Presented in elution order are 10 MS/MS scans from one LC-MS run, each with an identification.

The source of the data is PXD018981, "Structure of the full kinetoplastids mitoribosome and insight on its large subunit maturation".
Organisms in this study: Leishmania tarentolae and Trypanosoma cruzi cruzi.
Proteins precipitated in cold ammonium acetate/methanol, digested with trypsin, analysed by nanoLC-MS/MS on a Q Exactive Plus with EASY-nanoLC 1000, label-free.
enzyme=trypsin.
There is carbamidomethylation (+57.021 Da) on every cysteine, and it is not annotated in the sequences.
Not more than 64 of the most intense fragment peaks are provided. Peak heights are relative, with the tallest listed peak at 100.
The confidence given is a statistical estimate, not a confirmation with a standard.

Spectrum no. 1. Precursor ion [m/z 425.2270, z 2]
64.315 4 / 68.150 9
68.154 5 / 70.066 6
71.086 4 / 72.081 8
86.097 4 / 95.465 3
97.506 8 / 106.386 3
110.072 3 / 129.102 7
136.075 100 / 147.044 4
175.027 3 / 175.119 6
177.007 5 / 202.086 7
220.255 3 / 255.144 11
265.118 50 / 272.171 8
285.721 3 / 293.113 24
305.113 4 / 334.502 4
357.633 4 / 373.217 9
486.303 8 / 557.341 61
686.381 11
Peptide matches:
- YEALTPR - 99%
Calculated mass: 848.4392 Da
Order not shown by the fragments: none
Marked peaks: y1 = 175.119 | y2 = 272.171 | y3 = 373.217 | y4 = 486.303 | y5 = 557.341 | y6 = 686.381 | b2 = 293.113 | y2-NH3 = 255.144 | a2 = 265.118 | P immonium = 70.066 | L/I immonium = 86.097 | Y immonium = 136.075

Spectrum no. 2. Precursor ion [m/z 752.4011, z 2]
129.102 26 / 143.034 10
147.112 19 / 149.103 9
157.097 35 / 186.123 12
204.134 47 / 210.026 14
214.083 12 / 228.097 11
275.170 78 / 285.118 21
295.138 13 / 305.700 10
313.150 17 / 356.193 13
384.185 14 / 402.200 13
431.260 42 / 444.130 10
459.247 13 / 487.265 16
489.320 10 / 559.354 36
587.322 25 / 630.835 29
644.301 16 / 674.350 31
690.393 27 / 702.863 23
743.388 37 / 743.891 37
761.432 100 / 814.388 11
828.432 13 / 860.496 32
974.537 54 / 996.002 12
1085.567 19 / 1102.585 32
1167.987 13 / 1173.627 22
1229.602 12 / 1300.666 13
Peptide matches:
- VGSSAQNVAMKGVAGK - 99%
Calculated mass: 1502.7875 Da
Order not shown by the fragments: G12-V13
Marked peaks: y1 = 147.112 | y2 = 204.134 | y3 = 275.170 | y5 = 431.260 | y6 = 559.354 | y7 = 690.393 | y8 = 761.432 | y9 = 860.496 | y10 = 974.537 | y11 = 1102.585 | y12 = 1173.627 | y12++ = 587.322 | y13++ = 630.835 | y14++ = 674.350 | y15++ = 702.863 | b2 = 157.097 | b5 = 402.200 | b7 = 644.301 | b14 = 1300.666 | y2-H2O = 186.123 | y11-NH3 = 1085.567 | b4-H2O = 313.150 | b5-H2O = 384.185 | a2 = 129.102 | p-H2O++ = 743.388 | p-NH3++ = 743.891

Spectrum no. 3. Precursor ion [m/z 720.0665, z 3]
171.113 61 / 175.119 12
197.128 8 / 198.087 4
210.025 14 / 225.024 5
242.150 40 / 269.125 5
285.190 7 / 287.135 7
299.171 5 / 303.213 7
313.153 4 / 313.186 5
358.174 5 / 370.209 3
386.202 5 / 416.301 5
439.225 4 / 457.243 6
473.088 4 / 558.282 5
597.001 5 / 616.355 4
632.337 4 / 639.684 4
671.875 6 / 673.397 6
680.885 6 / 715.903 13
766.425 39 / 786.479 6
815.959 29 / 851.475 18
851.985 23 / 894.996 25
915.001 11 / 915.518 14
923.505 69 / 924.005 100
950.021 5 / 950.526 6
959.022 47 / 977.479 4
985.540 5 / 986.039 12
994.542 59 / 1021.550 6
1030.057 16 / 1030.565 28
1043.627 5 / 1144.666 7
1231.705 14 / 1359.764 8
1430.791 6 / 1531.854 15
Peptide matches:
- VAAAGSAVTAQSTKEIQEIKR - 99%
Calculated mass: 2157.1753 Da
Order not shown by the fragments: Q17-E18
Marked peaks: y1 = 175.119 | y2 = 303.213 | y3 = 416.301 | y5 = 673.397 | y6 = 786.479 | y7 = 915.518 | y8 = 1043.627 | y9 = 1144.666 | y10 = 1231.705 | y10++ = 616.355 | y11 = 1359.764 | y12 = 1430.791 | y12++ = 715.903 | y13 = 1531.854 | y13++ = 766.425 | y14++ = 815.959 | y15++ = 851.475 | y16++ = 894.996 | y17++ = 923.505 | y18++ = 959.022 | y18+++ = 639.684 | y19++ = 994.542 | y20++ = 1030.057 | b2 = 171.113 | b3 = 242.150 | b4 = 313.186 | b5 = 370.209 | b6 = 457.243 | y11-NH3++ = 671.875 | y17-NH3++ = 915.001 | y18-H2O++ = 950.021 | y18-NH3++ = 950.526 | y19-H2O++ = 985.540 | y19-NH3++ = 986.039 | y20-NH3++ = 1021.550 | b6-H2O = 439.225 | a4 = 285.190 | internal AQS-H2O = 269.125 | internal AQS = 287.135 | y17++ 13C = 924.005 | y20++ 13C = 1030.565

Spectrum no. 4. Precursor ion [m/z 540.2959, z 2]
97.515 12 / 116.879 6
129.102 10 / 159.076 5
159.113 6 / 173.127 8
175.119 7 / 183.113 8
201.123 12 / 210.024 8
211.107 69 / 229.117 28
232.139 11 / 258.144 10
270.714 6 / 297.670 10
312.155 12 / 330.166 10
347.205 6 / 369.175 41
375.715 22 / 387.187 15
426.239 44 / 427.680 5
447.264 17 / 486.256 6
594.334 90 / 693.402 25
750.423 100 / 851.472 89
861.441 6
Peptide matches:
- (ac)-SVTGVFSKGR - 99%
Calculated mass: 1078.5771 Da
Order not shown by the fragments: S1-V2, S7-K8
Marked peaks: y1 = 175.119 | y2 = 232.139 | y4 = 447.264 | y5 = 594.334 | y5++ = 297.670 | y6 = 693.402 | y6++ = 347.205 | y7 = 750.423 | y7++ = 375.715 | y8 = 851.472 | y8++ = 426.239 | b2 = 229.117 | b3 = 330.166 | b4 = 387.187 | b5 = 486.256 | b2-H2O = 211.107 | b3-H2O = 312.155 | b4-H2O = 369.175 | a2 = 201.123 | internal TG = 159.076 | internal VTG = 258.144

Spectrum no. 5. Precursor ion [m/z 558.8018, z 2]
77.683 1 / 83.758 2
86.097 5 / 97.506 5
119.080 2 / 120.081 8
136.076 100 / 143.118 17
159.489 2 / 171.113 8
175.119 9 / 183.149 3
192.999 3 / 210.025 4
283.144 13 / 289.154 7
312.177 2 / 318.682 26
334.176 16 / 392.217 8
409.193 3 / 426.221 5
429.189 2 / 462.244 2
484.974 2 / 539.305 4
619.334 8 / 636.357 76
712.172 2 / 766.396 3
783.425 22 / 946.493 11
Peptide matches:
- GLYFPINHR - 99%
Calculated mass: 1115.5876 Da
Order not shown by the fragments: G1-L2
Marked peaks: y1 = 175.119 | y2 = 312.177 | y3 = 426.221 | y4 = 539.305 | y5 = 636.357 | y5++ = 318.682 | y6 = 783.425 | y6++ = 392.217 | y7 = 946.493 | b2 = 171.113 | b3 = 334.176 | y3-NH3 = 409.193 | y5-NH3 = 619.334 | y6-NH3 = 766.396 | a2 = 143.118 | internal PINH = 462.244 | L/I immonium = 86.097 | F immonium = 120.081 | Y immonium = 136.076

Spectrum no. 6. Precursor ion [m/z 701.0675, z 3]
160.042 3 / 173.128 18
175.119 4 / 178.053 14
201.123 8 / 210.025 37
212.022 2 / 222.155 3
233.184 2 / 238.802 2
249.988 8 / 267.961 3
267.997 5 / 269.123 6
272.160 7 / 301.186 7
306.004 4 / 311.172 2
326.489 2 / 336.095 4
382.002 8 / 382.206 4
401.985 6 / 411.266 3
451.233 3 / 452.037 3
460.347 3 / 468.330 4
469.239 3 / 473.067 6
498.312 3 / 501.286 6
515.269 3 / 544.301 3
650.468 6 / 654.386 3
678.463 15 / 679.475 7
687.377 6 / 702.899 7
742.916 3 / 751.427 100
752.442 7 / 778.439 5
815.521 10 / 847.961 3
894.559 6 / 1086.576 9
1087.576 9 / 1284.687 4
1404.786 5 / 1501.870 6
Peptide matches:
- SIAAGSLPPEANVAAVRPVPGK - 90%
Calculated mass: 2100.1691 Da
Order not shown by the fragments: S1-I2, A4-L7, E10-V13, A14-V19, P20-K22
Marked peaks: y3 = 301.186 | y9 = 894.559 | y13++ = 654.386 | y14 = 1404.786 | y14++ = 702.899 | y15 = 1501.870 | y15++ = 751.427 | b2 = 201.123 | b3 = 272.160 | y15-NH3++ = 742.916 | b5-H2O = 382.206 | b6-H2O = 469.239 | a2 = 173.128
Apparently also in the isolation window: RVIVPIHPTPNYPAHFIK, 3+, precursor 700.40. Ions: b4 = 468.330 | b6 = 678.463 | b7 = 815.521 | y9 = 1086.576

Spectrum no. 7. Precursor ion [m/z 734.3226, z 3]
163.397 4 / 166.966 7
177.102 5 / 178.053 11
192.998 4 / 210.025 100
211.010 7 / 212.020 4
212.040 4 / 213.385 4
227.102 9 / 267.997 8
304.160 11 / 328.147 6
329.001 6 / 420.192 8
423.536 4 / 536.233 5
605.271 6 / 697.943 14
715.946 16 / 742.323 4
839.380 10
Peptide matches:
- VDPETWQEVYDPHWDER - 90%
Calculated mass: 2199.9498 Da
Order not shown by the fragments: V1-D11, W14-D15, E16-R17
Marked peaks: y2 = 304.160 | y4 = 605.271 | y5 = 742.323 | y6 = 839.380 | y6++ = 420.192

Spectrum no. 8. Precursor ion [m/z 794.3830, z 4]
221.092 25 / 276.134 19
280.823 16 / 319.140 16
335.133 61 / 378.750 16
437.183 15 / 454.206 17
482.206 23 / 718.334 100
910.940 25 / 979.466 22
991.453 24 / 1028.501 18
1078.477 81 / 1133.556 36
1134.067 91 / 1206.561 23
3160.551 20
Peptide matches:
- YGNFQAEVPLVHYSSYLKSCIPEMWR - 90%
Calculated mass: 3173.5103 Da
Order not shown by the fragments: Y1-G2, Q5-V8, P9-L10, V11-L17, C20-I21, P22-R26
Marked peaks: y5 = 718.334 | y7 = 991.453 | y8 = 1078.477 | y9 = 1206.561 | y16++ = 1028.501 | y18++ = 1133.556 | b2 = 221.092 | b3 = 335.133 | b4 = 482.206 | a4 = 454.206 | internal FQ = 276.134 | internal GNF = 319.140 | y18++ 13C = 1134.067

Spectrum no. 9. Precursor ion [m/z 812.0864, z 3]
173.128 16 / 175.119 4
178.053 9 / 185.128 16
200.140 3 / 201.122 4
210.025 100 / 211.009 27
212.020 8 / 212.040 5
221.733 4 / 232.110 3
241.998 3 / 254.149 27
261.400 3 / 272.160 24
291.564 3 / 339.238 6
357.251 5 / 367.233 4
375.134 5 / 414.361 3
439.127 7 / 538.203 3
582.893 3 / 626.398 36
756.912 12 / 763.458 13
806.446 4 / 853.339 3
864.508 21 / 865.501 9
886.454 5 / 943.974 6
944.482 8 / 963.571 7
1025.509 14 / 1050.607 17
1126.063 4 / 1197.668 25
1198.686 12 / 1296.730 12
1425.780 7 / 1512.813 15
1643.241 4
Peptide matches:
- LASIYDCVSEVFSVTHPLQLR - 99%
Calculated mass: 2433.2362 Da
Order not shown by the fragments: L1-A2, P17-L20
Marked peaks: y1 = 175.119 | y5 = 626.398 | y6 = 763.458 | y7 = 864.508 | y8 = 963.571 | y9 = 1050.607 | y10 = 1197.668 | y11 = 1296.730 | y12 = 1425.780 | y13 = 1512.813 | y13++ = 756.912 | y14++ = 806.446 | y15++ = 886.454 | y16++ = 943.974 | y17++ = 1025.509 | b2 = 185.128 | b3 = 272.160 | b3-H2O = 254.149 | b4-H2O = 367.233 | internal SI-CO = 173.128 | internal SI = 201.122 | internal DCV = 375.134 | internal YDC = 439.127 | y16++ 13C = 944.482

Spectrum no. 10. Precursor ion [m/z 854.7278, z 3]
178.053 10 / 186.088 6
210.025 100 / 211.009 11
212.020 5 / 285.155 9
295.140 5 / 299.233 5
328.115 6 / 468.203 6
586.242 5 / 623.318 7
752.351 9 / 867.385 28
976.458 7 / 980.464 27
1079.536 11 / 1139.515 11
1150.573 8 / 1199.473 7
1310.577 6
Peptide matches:
- VGQPDDFKSFMCAVIDETAFER - 90%
Calculated mass: 2561.1567 Da
Order not shown by the fragments: V1-Q3, P4-C12, T18-R22
Marked peaks: y5 = 623.318 | y6 = 752.351 | y7 = 867.385 | y8 = 980.464 | y9 = 1079.536 | y10 = 1150.573 | y19++ = 1139.515 | b3 = 285.155 | internal PDD = 328.115